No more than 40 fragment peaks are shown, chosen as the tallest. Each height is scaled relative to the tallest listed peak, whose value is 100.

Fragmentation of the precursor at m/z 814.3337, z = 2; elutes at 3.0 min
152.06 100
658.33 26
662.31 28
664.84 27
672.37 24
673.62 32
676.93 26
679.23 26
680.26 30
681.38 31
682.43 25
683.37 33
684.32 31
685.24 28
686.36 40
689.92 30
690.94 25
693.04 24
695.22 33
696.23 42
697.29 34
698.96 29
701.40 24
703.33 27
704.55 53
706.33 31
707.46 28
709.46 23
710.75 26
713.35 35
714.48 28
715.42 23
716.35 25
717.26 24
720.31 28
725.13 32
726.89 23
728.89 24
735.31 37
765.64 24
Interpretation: NC[Carbamidomethyl]DTSHYM[Oxidation]ENKGR (90%)
Error: +0.8 ppm
Backbone bonds with an ion: 1 of 12
Species: Escherichia coli
Neutral mass: 1626.653 Da
Order not fixed by the main ion series: N1-K11, G12-R13
Marked peaks: b11++ (698.96)

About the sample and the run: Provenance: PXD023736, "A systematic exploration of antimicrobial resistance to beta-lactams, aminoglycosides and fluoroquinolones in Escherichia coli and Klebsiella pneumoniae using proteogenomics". The biological material was derived from Escherichia coli. Peptides were produced with trypsin as the protease. The instrument in this experiment was Orbitrap Fusion Lumos; ions were fragmented by HCD. Fragment masses are of low resolution, good to about 0.5 m/z.